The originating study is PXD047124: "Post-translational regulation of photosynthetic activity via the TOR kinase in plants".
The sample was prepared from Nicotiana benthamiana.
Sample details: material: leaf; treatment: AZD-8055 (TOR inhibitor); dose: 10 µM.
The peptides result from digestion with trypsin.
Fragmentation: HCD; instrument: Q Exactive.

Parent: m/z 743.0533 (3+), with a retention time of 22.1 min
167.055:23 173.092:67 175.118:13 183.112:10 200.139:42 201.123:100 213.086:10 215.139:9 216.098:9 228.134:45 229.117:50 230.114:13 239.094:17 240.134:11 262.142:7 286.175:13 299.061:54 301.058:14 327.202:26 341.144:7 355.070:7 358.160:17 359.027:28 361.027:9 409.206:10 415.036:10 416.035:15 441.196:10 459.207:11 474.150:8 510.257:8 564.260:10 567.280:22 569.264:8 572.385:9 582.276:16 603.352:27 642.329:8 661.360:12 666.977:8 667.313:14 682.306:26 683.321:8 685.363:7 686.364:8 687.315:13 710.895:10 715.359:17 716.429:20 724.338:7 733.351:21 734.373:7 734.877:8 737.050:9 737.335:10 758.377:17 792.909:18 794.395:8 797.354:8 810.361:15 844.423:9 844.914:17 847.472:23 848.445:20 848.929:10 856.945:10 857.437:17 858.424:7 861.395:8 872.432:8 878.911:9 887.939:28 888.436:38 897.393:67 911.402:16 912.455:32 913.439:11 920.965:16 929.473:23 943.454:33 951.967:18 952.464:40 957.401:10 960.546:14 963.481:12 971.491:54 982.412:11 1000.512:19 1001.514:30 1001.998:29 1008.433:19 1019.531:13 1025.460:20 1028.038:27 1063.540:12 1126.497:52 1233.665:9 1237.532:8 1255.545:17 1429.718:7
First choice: TALTQQSQHNSALMIAQEKK
Confidence in the match: secure
Mods: none
Monoisotopic mass: 2226.1427 Da
Precursor error: -2.1 ppm
Matched intensity: 20%
Bond coverage: 12 of 19
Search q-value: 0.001
Measured neutral mass: 2226.138 Da
Stretches of unproven order: S7-Q8, H9-A12, A16-Q17, E18-K20
Explained peaks:
b2: 173.092
y17++: 971.491
b17++: 912.455
y18++: 1028.038
y5: 603.352
y7: 847.472
y6: 716.429
y14++: 792.909
y16++: 920.965
y8: 960.546
y18-NH3++: 1019.531
b3: 286.175
y19++: 1063.540
y15++: 856.945
parent-H2O+++: 737.050
b8: 858.424
y12++: 685.363
Another precursor seems to contribute: NLVQSTASGGGSGLAGPNAASERK (3+, m/z 743.71): b2 228.134, b3 327.202, y6 661.360, y9 929.473, y10 1000.512